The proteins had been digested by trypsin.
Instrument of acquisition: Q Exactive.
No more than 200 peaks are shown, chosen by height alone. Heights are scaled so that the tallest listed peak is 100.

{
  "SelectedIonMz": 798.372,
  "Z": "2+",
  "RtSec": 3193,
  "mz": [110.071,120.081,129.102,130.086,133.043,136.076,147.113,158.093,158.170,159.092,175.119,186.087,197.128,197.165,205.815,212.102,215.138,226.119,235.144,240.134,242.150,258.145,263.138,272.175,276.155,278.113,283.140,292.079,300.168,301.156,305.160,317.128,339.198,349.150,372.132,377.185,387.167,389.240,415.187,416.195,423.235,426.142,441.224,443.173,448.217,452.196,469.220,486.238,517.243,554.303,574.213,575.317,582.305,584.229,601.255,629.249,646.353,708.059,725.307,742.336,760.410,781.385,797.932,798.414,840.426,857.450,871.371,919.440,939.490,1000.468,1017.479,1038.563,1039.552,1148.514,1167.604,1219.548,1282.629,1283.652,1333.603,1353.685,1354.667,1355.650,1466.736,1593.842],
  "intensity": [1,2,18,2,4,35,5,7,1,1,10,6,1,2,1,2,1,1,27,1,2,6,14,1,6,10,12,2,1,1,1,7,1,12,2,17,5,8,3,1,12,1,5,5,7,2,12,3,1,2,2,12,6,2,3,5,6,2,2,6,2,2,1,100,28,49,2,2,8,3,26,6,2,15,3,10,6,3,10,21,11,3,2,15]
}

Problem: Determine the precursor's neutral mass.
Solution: It is 1594.729 Da, since (m/z − 1.00728) × 2 gives that value.

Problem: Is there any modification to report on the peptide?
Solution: Yes: carbamidomethylation on C6.

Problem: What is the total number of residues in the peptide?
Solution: The peptide has 13 residues.

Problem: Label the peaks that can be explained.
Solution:
- y1, 147.113
- y2, 276.155
- y3, 389.240
- y4, 575.317
- y5, 646.353
- y7, 857.450
- y8, 1017.479
- y9, 1148.514
- y10, 1219.548
- y11, 1333.603
- b2, 263.138
- b3, 377.185
- b4, 448.217
- y1-H2O, 129.102
- y1-NH3, 130.086
- y2-H2O, 258.145
- y7-NH3, 840.426
- y8-NH3, 1000.468
- a2, 235.144
- internal-NA-CO, 158.093
- internal-NA, 186.087
- internal-PN, 212.102
- internal-WI-CO, 272.175
- internal-YN, 278.113
- internal-PNA, 283.140
- internal-MC[Carbamidomethyl], 292.079
- internal-WI, 300.168
- internal-NAM, 317.128
- internal-YNA, 349.150
- internal-C[Carbamidomethyl]PN, 372.132
- internal-C[Carbamidomethyl]PNA, 443.173
- internal-PNAW, 469.220
- internal-PNAWI, 582.305
- imm. C(cam), 133.043
- imm. Y, 136.076
- imm. W, 159.092

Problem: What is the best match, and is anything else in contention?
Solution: VYNAMC[Carbamidomethyl]PNAWIEK - 99%
Looks chimeric with: KIADEVVPYYLER (2+, m/z 797.93): y1 175.119, y7 939.490, y8 1038.563, y9 1167.604, y10 1282.629